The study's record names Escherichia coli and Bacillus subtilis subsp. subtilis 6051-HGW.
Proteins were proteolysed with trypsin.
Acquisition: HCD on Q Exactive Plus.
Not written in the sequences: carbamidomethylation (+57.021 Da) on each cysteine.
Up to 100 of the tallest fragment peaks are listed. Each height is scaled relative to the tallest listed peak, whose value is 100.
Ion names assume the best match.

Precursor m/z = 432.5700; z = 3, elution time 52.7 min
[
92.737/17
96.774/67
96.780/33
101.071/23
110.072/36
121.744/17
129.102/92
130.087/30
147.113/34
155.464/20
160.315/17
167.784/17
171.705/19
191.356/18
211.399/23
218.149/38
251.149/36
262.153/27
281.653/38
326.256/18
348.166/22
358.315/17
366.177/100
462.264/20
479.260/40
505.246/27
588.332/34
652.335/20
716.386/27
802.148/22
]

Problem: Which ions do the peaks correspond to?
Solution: 101.071 = immonium Q, 110.072 = immonium H, 129.102 = y(1)-H2O, 130.087 = y(1)-NH3, 147.113 = y(1), 218.149 = y(2), 251.149 = b(2), 281.653 = b(5)-H2O^2, 348.166 = b(3)-H2O, 366.177 = b(3), 479.260 = b(4), 588.332 = y(5), 716.386 = y(6)

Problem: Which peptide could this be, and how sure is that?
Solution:
1) HLDLTQEQLAK (99%)

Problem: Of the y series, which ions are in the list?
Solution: y1, y2, y5 and y6.